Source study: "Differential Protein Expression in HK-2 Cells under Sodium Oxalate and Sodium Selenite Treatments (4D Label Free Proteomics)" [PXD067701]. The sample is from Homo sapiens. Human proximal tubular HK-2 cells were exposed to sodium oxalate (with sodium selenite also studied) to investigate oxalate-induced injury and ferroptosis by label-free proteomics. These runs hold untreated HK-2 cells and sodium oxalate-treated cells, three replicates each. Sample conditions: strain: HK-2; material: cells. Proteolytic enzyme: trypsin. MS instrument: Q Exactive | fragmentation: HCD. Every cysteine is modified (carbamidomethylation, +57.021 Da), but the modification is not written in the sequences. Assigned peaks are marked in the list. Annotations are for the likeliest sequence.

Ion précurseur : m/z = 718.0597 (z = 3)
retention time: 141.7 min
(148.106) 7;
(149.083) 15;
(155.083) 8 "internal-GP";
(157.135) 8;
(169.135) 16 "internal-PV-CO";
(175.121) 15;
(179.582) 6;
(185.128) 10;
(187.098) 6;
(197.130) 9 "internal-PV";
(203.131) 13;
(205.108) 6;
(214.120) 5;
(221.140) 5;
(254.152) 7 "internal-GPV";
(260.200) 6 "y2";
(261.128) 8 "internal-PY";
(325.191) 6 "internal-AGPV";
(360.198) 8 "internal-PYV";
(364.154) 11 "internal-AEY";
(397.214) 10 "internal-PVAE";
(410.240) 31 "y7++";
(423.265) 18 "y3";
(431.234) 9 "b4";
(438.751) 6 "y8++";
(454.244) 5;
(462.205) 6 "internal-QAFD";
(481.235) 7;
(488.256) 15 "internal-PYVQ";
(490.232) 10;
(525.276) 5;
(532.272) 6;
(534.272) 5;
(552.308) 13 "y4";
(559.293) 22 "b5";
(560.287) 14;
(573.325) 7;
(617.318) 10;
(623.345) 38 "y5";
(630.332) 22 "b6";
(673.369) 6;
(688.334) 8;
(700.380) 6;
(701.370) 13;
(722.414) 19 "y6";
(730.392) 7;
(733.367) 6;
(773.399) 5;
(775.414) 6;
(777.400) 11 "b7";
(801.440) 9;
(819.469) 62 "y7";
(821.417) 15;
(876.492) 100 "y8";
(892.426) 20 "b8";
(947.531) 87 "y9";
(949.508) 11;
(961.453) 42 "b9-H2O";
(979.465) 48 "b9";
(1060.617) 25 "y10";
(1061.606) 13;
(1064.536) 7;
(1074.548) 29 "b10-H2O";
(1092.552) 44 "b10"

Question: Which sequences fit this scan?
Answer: APYVQAFDSLLAGPVAEYLK (99%)